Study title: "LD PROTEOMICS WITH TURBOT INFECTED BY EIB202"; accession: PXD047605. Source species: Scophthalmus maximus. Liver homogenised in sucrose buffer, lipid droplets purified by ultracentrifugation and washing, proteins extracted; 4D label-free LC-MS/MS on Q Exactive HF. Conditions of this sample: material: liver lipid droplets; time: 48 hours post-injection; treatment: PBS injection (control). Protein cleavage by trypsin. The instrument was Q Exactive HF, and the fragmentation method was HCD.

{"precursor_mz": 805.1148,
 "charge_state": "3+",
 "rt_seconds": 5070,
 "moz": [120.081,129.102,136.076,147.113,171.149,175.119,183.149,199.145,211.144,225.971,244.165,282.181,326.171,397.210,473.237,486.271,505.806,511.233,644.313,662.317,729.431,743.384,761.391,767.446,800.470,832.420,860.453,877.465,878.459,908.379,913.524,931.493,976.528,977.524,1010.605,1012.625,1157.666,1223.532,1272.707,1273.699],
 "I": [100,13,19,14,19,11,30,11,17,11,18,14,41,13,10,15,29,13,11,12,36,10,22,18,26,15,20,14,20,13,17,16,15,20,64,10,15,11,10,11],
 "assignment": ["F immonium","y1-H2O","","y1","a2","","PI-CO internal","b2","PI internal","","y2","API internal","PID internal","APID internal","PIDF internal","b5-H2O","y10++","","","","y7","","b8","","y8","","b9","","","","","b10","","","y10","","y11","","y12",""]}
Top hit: VVSFADAAVAPIDFPIAPAFAVPK (prob. 0.90)
Calculated mass: 2412.3093 Da | Matched intensity: 69% | Backbone bonds with an ion: 11 of 23 | Observed mass: 2412.323 Da | Order not shown by the fragments: S3-A8, P11-I12, P15-I16, P18-V22